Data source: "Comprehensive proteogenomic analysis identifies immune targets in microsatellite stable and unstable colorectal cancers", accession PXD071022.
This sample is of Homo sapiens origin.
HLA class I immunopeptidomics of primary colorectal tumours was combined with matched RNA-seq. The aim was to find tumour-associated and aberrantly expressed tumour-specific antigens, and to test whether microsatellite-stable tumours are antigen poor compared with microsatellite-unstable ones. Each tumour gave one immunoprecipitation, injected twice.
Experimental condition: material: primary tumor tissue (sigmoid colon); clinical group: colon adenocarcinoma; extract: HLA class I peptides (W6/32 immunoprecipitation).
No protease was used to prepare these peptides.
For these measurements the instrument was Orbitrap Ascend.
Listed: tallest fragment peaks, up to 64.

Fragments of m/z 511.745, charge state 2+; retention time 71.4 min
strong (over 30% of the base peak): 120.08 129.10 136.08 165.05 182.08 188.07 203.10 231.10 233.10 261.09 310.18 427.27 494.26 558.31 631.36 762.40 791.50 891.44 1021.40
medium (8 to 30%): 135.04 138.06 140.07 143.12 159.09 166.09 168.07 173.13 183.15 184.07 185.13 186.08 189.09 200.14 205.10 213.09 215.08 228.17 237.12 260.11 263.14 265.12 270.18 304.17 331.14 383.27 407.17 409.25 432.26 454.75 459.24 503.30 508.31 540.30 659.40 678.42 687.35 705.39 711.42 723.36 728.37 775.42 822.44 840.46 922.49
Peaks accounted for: b(2) at 261.09, a(2) at 233.10, y(7) at 762.40, y(6) at 631.36, y(8) at 891.44, internal MGAA at 331.14, y(1) at 205.10, y(4) at 503.30, y(3) at 432.26, internal MGA at 260.11, imm(W) at 159.09, y(2) at 304.17
Peptide matches:
#1 MEMGAAKVW 0.99
Modified residues: none | Molecular formula: C45H71N11O12S2 | Share of listed intensity explained: 27% | Backbone bonds with an ion: 7 of 8 | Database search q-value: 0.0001 | Residues whose order the peaks leave open: G4-A5